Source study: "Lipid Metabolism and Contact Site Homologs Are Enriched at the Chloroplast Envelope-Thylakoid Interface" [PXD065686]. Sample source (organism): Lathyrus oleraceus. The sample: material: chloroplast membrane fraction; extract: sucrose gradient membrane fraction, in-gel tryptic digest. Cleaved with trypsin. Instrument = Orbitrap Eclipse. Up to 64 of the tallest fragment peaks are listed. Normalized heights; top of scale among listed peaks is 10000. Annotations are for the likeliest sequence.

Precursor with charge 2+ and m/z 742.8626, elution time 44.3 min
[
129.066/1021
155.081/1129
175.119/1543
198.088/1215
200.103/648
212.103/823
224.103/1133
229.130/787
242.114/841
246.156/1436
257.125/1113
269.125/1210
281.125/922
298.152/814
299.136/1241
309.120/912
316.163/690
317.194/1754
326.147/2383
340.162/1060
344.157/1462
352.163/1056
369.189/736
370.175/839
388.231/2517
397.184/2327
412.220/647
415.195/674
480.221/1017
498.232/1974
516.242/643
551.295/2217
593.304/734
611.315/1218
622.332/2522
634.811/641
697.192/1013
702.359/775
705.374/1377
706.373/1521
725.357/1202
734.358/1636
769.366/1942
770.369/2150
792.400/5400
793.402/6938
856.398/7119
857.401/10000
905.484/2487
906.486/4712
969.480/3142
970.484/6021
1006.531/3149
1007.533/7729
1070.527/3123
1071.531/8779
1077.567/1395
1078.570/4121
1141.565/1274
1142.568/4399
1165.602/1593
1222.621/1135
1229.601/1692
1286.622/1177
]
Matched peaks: y_1+ 175.119 | y_2+ 246.156 | y_3+ 317.194 | y_4+ 388.231 | y_5+ 551.295 | y_6+ 622.332 | y_7+ 769.366 | y_8+ 856.398 | y_9+ 969.480 | y_10+ 1070.527 | y_11+ 1141.565 | b_2+ 129.066 | b_3+ 200.103 | b_4+ 257.125 | b_5+ 344.157 | b_6+ 415.195 | b_7+ 516.242 | y_2-NH3+ 229.130 | y_7-CH4SO+ 705.374 | y_8-CH4SO+ 792.400 | y_9-CH4SO+ 905.484 | y_10-CH4SO+ 1006.531 | y_11-CH4SO+ 1077.567 | b_5-H2O+ 326.147 | b_6-H2O+ 397.184 | b_7-H2O+ 498.232 | b_8-H2O+ 611.315 | a_5+ 316.163
Proposed peptide: AGAGSATLSM[+15.9949]AYAAAR (prob. 0.99)
Formula: C61H101N19O22S
Precursor error: +1.2 ppm
Matched intensity: 41%
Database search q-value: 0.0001
Precursor neutral mass: 1483.711 Da
Order not fixed by the main ion series: A1-G2